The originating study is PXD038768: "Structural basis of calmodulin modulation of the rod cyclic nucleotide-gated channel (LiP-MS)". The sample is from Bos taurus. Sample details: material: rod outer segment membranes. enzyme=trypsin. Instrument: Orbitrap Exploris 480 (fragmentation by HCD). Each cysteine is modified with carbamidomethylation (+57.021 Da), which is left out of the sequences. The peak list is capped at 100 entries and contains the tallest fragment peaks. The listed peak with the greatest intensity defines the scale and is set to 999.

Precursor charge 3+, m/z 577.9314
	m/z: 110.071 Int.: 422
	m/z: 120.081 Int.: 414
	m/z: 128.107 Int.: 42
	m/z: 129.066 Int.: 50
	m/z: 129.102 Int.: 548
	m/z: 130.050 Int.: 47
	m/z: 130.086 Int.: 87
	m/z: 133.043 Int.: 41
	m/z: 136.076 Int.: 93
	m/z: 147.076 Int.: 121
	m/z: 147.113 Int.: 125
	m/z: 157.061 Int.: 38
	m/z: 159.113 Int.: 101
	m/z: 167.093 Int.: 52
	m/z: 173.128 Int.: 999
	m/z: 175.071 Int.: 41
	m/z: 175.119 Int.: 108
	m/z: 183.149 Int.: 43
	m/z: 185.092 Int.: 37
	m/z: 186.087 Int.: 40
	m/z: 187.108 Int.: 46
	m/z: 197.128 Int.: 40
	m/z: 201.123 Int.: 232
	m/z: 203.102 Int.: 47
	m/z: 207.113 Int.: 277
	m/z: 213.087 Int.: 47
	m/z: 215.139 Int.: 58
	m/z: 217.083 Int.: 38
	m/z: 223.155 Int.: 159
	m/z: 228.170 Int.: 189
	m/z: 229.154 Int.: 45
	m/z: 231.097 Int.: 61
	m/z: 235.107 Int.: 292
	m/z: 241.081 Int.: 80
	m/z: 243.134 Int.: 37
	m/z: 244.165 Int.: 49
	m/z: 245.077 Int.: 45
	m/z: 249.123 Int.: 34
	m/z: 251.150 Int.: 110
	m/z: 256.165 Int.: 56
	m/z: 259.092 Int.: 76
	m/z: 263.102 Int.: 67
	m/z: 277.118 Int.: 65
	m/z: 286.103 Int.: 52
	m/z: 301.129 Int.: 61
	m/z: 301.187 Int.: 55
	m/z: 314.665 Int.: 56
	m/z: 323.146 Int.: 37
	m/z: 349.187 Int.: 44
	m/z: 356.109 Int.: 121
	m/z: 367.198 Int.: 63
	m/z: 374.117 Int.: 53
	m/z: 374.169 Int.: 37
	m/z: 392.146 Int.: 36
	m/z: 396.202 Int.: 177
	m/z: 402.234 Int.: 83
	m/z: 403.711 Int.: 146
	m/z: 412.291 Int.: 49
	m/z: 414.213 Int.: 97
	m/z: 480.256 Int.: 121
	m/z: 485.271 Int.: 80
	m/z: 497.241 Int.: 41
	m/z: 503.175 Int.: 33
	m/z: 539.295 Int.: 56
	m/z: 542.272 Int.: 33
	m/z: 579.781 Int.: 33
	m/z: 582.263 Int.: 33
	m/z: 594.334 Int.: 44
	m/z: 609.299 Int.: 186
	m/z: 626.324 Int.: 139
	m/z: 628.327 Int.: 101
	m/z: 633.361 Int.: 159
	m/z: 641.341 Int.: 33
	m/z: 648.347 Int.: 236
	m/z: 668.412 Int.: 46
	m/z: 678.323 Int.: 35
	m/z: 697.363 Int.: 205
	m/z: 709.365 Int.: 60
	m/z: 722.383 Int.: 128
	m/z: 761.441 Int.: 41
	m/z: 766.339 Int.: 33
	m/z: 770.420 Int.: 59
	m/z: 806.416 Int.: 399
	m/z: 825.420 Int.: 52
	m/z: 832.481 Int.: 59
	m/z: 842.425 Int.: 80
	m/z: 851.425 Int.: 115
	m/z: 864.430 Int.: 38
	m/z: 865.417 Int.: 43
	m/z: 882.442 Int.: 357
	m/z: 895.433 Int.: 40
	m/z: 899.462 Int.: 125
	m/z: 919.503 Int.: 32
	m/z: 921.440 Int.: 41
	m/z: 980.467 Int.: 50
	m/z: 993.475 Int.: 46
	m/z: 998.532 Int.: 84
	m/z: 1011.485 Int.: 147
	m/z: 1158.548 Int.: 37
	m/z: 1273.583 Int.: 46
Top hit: SLEEDFEGQASHTGPK
Confidence: 99%
Competing matches: none
Precursor error: -1.4 ppm | Intensity explained: 45% | Cleavages seen: 13 of 15 | Protein match: Phosducin (PDC, P19632) | Location: 8-23 | Protein's organism: Bos taurus | Neutral mass: 1730.772 Da | Order not fixed by the main ion series: S1-L2
Peaks accounted for: 110.071 [imm(H)]; 120.081 [imm(F)]; 129.102 [y(1)-H2O]; 130.086 [y(1)-NH3]; 147.113 [y(1)]; 173.128 [a(2)]; 201.123 [b(2)]; 244.165 [y(2)]; 301.187 [y(3)]; 349.187 [y(7)²⁺]; 356.109 [EED-H2O internal]; 374.117 [EED internal]; 392.146 [EDF internal]; 402.234 [y(4)]; 497.241 [y(10)-H2O²⁺]; 539.295 [y(5)]; 579.781 [y(11)²⁺]; 609.299 [y(6)-NH3]; 626.324 [y(6)]; 697.363 [y(7)]; 766.339 [y(14)²⁺]; 825.420 [y(8)]; 864.430 [y(9)-H2O]; 865.417 [y(9)-NH3]; 882.442 [y(9)]; 993.475 [y(10)-H2O]; 1011.485 [y(10)]; 1158.548 [y(11)]; 1273.583 [y(12)]
Further peaks fit a co-eluting peptide: SSEEIESAFR (2+, m/z 577.77): 175.071 [b(2)]; 175.119 [y(1)]; 480.256 [y(4)]; 722.383 [y(6)]; 851.425 [y(7)]; 980.467 [y(8)]